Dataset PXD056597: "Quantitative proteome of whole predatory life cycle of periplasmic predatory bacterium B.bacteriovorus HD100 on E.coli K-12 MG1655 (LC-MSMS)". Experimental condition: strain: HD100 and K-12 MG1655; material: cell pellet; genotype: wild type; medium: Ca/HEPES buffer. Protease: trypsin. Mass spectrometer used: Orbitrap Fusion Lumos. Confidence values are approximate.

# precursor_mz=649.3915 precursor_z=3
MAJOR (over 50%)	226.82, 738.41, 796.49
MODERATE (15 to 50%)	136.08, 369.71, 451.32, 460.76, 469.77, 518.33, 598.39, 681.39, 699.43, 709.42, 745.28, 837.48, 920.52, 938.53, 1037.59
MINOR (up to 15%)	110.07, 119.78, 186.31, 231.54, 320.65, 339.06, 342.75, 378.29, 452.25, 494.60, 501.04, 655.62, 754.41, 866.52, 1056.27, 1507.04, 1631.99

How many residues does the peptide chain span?
It contains 12 residues.

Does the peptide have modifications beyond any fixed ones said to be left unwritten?
Yes, report a TMTpro tag on the N-terminus and a TMTpro tag on K12.

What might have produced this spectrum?
1. (+304.21)-VNYGVTVLPTFK(+304.21) - 0.99

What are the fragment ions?
136.08 -> immonium Y; 451.32 -> y1; 518.33 -> b2; 598.39 -> y2; 681.39 -> b3; 699.43 -> y3; 738.41 -> b4; 796.49 -> y4; 837.48 -> b5; 920.52 -> b6-H2O; 938.53 -> b6; 1037.59 -> b7

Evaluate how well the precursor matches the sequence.
By calculation the m/z is 649.3917, which means an error of -0.4 ppm.

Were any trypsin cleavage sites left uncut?
No, none.

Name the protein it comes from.
Maltose/maltodextrin-binding periplasmic protein (malE, P0AEX9, Escherichia coli), residues 266 to 277.